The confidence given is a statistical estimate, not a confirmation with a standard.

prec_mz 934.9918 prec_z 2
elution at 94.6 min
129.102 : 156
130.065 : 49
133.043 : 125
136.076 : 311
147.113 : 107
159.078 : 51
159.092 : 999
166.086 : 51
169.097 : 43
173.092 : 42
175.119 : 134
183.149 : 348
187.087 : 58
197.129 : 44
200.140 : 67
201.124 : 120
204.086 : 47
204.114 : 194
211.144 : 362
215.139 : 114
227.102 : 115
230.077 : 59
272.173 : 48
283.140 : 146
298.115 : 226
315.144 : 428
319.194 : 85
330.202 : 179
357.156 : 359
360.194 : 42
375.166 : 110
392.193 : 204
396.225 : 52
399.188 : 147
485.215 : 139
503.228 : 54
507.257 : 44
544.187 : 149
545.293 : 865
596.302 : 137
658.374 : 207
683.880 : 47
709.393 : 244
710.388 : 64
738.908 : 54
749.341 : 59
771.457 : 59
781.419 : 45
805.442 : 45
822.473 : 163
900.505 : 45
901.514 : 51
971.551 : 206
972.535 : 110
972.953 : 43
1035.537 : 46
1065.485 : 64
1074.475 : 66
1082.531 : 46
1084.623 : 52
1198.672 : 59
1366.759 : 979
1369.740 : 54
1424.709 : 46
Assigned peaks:
m/z 129.102: y1-H2O
m/z 147.113: y1
m/z 159.092: immonium W
m/z 169.097: int PA
m/z 173.092: int AT
m/z 183.149: int IP-CO
m/z 211.144: int IP
m/z 227.102: int PE
m/z 283.140: int PAN
m/z 315.144: int WQ
m/z 319.194: y3
m/z 357.156: b3-H2O
m/z 375.166: b3
m/z 396.225: int PANL
m/z 399.188: int PEAT
m/z 485.215: b4-H2O
m/z 503.228: b4
m/z 545.293: y5
m/z 596.302: int PANLAE
m/z 658.374: y6
m/z 683.880: y13 2+
m/z 738.908: y14-H2O 2+
m/z 771.457: y7
m/z 900.505: y8
m/z 901.514: y8 iso1
m/z 971.551: y9
m/z 1084.623: y10
m/z 1198.672: y11
m/z 1366.759: y13
Top candidate: TSWQPANLAEIIPEATK
Match confidence: 0.99
Formula: C84H133N21O27 | Precursor error: +0.6 ppm | Intensity explained: 65% | Bond coverage: 11 of 16 | Precursor neutral mass: 1867.969 Da | Cleavage: one end was not made by the enzyme | Residues whose order the peaks leave open: T1-W3, P5-A6, P13-E14, A15-T16

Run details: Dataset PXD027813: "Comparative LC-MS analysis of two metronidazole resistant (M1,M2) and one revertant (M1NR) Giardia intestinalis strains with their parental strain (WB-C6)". Organism of origin: Giardia lamblia ATCC 50803. Experimental condition: material: trophozoite cells; medium: TYI-S-33; strain: WB-C6; genotype: parental, metronidazole sensitive. Proteolysis: trypsin. Run on Q Exactive Plus, fragmented with HCD.